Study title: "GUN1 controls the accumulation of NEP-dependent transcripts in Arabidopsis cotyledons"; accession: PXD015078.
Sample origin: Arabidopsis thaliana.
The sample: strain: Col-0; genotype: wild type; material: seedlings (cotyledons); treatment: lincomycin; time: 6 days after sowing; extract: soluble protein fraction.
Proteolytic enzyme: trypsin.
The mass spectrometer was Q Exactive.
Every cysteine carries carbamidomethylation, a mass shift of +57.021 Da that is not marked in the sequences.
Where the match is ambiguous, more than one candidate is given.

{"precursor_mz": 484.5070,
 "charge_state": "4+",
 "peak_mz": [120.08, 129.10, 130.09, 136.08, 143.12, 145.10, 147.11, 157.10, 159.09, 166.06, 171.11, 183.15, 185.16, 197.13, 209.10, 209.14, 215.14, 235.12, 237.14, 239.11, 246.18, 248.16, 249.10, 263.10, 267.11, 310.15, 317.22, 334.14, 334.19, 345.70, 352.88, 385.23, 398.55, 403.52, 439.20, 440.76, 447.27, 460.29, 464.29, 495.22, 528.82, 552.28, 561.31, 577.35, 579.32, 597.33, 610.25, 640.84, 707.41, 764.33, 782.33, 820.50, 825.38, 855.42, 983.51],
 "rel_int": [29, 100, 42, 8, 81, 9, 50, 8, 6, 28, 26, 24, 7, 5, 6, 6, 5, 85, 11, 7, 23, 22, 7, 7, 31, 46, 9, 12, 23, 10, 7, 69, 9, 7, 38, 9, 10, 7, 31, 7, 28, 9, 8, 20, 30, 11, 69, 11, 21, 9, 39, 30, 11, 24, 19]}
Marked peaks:
imm. F: 120.08
y1-H2O: 129.10
y1-NH3: 130.09
int AV-CO: 143.12
a2: 145.10
y1: 147.11
int AV: 171.11
int AH: 209.10
int HV-CO: 209.14
int PH: 235.12
int HV: 237.14
int HE-CO: 239.11
y2: 246.18
int HE-H2O: 249.10
int DF: 263.10
int HE: 267.11
b3: 310.15
y3: 317.22
int DFA: 334.14
int PHV: 334.19
y9+++: 352.88
y10+++: 385.23
b4: 439.20
y8++: 460.29
y4: 464.29
int HEID: 495.22
y9++: 528.82
b5: 552.28
y5-H2O: 561.31
y10++: 577.35
y5: 579.32
y6: 707.41
b7-H2O: 764.33
b7: 782.33
y7: 820.50
Possible identities:
  TAHEIDDPHVIKDFAVK, near certain, 99%
Modified residues: none
Chemical formula: C87H135N23O27
Theoretical neutral mass: 1933.9898 Da
Matched intensity: 76%
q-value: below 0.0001
Measured neutral mass: 1933.999 Da
Stretches of unproven order: T1-H3